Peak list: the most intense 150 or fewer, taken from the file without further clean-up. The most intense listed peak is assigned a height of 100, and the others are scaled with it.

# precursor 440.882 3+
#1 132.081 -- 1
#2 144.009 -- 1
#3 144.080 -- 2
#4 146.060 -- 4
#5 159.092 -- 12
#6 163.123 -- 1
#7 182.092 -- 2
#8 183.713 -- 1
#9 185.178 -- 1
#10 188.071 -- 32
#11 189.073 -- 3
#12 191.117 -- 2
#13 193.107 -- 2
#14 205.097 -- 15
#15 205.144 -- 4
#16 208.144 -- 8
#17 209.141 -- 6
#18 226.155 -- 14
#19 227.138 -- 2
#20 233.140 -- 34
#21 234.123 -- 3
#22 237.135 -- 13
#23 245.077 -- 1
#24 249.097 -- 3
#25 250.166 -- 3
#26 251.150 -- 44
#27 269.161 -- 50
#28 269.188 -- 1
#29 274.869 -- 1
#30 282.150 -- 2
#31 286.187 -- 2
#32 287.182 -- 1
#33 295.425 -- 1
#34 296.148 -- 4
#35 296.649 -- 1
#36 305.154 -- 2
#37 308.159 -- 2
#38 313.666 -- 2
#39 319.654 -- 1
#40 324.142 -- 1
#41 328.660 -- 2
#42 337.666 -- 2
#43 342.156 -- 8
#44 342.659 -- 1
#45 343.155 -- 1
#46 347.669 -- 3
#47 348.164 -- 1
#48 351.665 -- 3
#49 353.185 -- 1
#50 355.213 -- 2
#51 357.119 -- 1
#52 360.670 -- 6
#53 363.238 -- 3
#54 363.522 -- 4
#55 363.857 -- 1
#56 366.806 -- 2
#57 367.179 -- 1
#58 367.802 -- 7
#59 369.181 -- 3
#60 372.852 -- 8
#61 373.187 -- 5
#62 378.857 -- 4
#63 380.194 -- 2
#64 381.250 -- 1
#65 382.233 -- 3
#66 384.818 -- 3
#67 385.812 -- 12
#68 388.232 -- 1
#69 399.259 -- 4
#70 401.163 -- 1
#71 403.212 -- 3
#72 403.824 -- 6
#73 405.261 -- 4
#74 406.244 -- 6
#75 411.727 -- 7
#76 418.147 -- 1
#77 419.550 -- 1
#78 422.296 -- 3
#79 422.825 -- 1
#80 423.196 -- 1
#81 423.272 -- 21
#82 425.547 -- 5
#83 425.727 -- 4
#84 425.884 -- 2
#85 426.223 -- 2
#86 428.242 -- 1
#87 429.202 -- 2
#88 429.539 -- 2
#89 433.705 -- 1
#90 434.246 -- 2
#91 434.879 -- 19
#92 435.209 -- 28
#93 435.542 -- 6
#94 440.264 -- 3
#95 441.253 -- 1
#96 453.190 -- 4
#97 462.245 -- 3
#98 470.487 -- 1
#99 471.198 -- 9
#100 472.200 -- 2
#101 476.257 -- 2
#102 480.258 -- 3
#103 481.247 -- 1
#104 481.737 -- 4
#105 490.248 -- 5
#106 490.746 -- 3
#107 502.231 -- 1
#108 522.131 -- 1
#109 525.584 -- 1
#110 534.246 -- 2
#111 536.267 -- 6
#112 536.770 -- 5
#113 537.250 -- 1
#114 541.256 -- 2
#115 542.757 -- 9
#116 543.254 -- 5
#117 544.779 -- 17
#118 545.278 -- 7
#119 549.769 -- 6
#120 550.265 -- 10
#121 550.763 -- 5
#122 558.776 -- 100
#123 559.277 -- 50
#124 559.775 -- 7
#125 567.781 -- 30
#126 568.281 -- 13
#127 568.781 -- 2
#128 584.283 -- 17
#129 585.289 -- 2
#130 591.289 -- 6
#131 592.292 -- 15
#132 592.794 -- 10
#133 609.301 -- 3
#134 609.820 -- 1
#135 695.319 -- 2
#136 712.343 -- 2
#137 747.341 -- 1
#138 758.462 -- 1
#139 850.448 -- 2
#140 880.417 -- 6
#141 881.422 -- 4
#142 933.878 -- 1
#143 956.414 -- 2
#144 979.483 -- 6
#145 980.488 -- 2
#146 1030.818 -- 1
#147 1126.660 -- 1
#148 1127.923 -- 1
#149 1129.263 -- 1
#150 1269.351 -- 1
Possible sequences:
1) HVKDEQIEHW (confidence 99%)
Matched intensity: 47%
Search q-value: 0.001
Protein: Lysine-specific histone demethylase 1A (KDM1A, O60341)
Protein positions: 422-431
Protein's organism: Homo sapiens
Neutral mass: 1319.624 Da
Identified fragments: y1 205.097, y2 342.156, y3 471.198, y4 584.283, y5 712.343, y7 956.414, y8 2+ 542.757, y9 2+ 592.292, b2 237.135, b4 480.258, b5 609.301, b5 2+ 305.154, b6 2+ 369.181, b7 850.448, b7 2+ 425.727, b8 979.483, b8 2+ 490.248, b9 2+ 558.776, y3-H2O 453.190, y5-NH3 695.319, y5-H2O 2+ 347.669, y5-NH3 2+ 348.164, y8-NH3 2+ 534.246, b4-H2O 462.245, b5-H2O 591.289, b5-H2O 2+ 296.148, b6-NH3 2+ 360.670, b8-H2O 2+ 481.247, b8-NH3 2+ 481.737, b9-H2O 2+ 549.769, b9-NH3 2+ 550.265, a2 209.141, precursor-H2O 3+ 434.879, precursor-NH3 3+ 435.209, int(DE) 245.077, int(IEH) 380.194, imm W 159.092, b5-H2O 2+ 13C 296.649, precursor-NH3 3+ 13C 435.542, y3 13C 472.200, b8 2+ 13C 490.746, y8 2+ 13C 543.254, b9-NH3 2+ 13C 550.763, b9 2+ 13C 559.277, b9 2+ 13C2 559.775, y4 13C 585.289, y9 2+ 13C 592.794, b8 13C 980.488

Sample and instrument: The sample was taken from Homo sapiens. Conditions of this sample: material: peripheral blood mononuclear cells; clinical group: acute myeloid leukemia; extract: HLA-bound peptides (immunoprecipitation). A protease was not used on the sample before the peptides were measured. Fragmentation: CID.